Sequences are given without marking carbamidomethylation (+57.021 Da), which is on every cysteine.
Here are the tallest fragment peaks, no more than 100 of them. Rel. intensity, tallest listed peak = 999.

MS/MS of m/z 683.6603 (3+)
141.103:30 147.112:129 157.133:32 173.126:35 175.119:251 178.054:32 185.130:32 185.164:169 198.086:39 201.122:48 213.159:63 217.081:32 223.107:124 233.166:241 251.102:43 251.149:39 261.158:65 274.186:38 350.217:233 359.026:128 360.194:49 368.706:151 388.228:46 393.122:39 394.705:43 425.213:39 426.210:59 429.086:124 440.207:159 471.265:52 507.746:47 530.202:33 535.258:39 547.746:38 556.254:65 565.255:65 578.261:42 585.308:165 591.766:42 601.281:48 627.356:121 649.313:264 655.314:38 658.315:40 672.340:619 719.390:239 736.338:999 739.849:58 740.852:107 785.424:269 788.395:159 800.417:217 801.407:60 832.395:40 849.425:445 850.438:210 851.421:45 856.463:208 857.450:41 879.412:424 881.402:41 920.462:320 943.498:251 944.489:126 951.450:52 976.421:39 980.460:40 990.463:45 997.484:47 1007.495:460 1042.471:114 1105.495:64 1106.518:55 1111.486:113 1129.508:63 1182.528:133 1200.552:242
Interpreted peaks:
- 175.119: y1
- 274.186: y2
- 388.228: y3
- 535.258: y4
- 649.313: y5
- 736.338: y6
- 849.425: y7
- 425.213: y7 2+
- 920.462: y8
- 1007.495: y9
- 213.159: b2
- 350.217: b3
- 719.390: b7
- 360.194: b7 2+
- 879.412: b8
- 440.207: b8 2+
- 1042.471: b9
- 1129.508: b10
- 565.255: b10 2+
- 1200.552: b11
- 471.265: y4-CH4SO
- 585.308: y5-CH4SO
- 672.340: y6-CH4SO
- 785.424: y7-CH4SO
- 832.395: y7-NH3
- 856.463: y8-CH4SO
- 943.498: y9-CH4SO
- 990.463: y9-NH3
- 1111.486: b10-H2O
- 556.254: b10-H2O 2+
- 1182.528: b11-H2O
- 591.766: b11-H2O 2+
- 185.164: a2
- 851.421: a8
- 157.133: int. AL-CO
- 173.126: int. LS-CO
- 185.130: int. AL
- 201.122: int. LS
- 223.107: int. YS-CO
- 251.102: int. YS
- 530.202: int. PTGNC
Suggested sequence: LVHPTGNCYSALSNM(+15.99)NVR
Assignment confidence: high, 99%
Precursor mass error: +1.1 ppm; Bonds covered: 13 of 17; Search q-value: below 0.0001; Neutral mass: 2047.959 Da

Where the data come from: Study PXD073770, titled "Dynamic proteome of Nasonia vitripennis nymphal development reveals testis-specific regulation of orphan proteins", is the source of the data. Sample from Nasonia vitripennis. For digestion, trypsin was used. Measurements were performed with Q Exactive HF as the instrument.